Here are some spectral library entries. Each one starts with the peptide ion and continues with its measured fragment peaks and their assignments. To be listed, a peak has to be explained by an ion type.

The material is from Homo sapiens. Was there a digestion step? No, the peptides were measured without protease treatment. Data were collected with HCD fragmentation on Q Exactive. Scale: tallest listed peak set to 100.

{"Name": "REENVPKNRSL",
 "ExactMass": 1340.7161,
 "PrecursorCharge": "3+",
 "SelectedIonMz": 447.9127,
 "mz_values": [529.237,714.426,357.716,628.303,600.312,102.055,132.102,489.279,617.375,415.193,442.239,286.151,201.123],
 "intensity_values": [100.0,90.8,56.5,38.0,30.0,25.5,21.4,21.3,20.6,15.1,12.9,9.7,6.9],
 "ann": ["b_4","y_6","y_6 2+","b_5","a_5","immonium E","y_1","y_4","y_5","b_3","parent-NH3 3+","b_2","y_2-H2O"]}
Probability correct: 0.99

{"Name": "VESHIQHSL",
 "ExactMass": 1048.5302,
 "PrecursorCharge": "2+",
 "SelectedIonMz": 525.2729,
 "mz_values": [86.097,201.124,229.118,110.072,132.102,402.212,411.217,219.134,821.433,459.728,416.208,516.265,694.353,356.193,475.739,466.733,466.244,102.055,597.335,367.702,566.295,831.409,453.206,225.098,338.182,803.422],
 "intensity_values": [100.0,72.3,63.1,56.6,54.5,53.2,45.6,41.8,37.4,37.1,34.2,31.1,28.3,22.8,22.5,22.2,22.1,19.9,18.7,18.3,15.9,15.9,15.4,14.8,14.3,13.7],
 "ann": ["immonium L/I","a_2","b_2","immonium H","y_1","y_7-H2O 2+","y_7 2+","y_2","y_7","b_8 2+","b_7 2+","parent-H2O 2+","b_6","y_3","y_8 2+","y_8-H2O 2+","y_4-H2O","immonium E","y_5","y_6 2+","b_5","b_7","b_4","int SH","y_3-H2O","y_7-H2O"]}
Probability correct: 0.99

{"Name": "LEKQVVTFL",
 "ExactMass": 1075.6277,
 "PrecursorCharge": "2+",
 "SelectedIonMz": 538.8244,
 "mz_values": [86.097,120.081,132.102,243.134,279.170,102.055,249.123,84.045,215.139,798.469,84.081,221.129,101.071,697.425,598.359,780.465,834.514,455.299,201.124],
 "intensity_values": [100.0,53.2,42.2,26.0,20.8,16.1,11.2,9.9,8.4,7.5,7.5,7.4,5.7,5.1,5.0,4.6,3.5,3.5,3.4],
 "ann": ["immonium L/I","immonium F","y_1","b_2","y_2","immonium E","int TF","immonium E-H2O","a_2","b_7","immonium K-NH3","int TF-CO","immonium Q","b_6","b_5","b_7-H2O","y_7","int KQVV","int VT"]}
Probability correct: 0.90

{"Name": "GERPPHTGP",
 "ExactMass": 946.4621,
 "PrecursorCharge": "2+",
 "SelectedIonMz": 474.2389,
 "mz_values": [465.234,116.071,674.335,416.707,388.196,173.092,407.701,337.671,159.076,70.066,343.172,274.140,187.071,110.072,646.343,605.305,761.411,379.190,102.055,832.405,381.207,74.061,775.384,84.045,587.289,372.200,411.199],
 "intensity_values": [100.0,70.6,60.3,50.2,43.4,41.9,35.3,34.1,30.8,29.5,27.6,27.1,26.8,24.0,19.0,17.1,13.3,12.3,9.5,9.4,8.7,8.6,8.6,8.2,5.2,5.2,5.0],
 "ann": ["parent-H2O 2+","y_1","b_6","b_8 2+","b_7 2+","y_2","b_8-H2O 2+","b_6 2+","a_2","immonium P","b_3","y_3","b_2","immonium H","a_6","y_6","y_7","b_7-H2O 2+","immonium E","b_8","y_7 2+","immonium T","b_7","immonium E-H2O","y_6-H2O","y_7-H2O 2+","y_4"]}
Probability correct: 0.99

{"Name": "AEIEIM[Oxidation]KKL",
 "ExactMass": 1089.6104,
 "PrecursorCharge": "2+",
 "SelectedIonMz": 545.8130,
 "mz_values": [86.097,201.088,173.092,445.773,132.102,513.816,777.454,890.539,84.081,102.055,84.045,648.415,389.225,314.171,759.447,535.329,713.457,260.196,826.545,443.214,510.295],
 "intensity_values": [100.0,63.0,41.3,39.6,30.0,26.3,26.3,22.7,21.3,21.1,14.2,12.7,11.3,11.0,10.2,9.2,8.9,7.5,6.8,6.8,6.7],
 "ann": ["immonium L/I","b_2","a_2","y_7 2+","y_1","parent-CH4SO 2+","y_6","y_7","immonium K-NH3","immonium E","immonium E-H2O","y_5","int IM[Oxidation]K","b_3","y_6-H2O","y_4","y_6-CH4SO","y_2","y_7-CH4SO","b_4","y_8 2+"]}
Probability correct: 0.99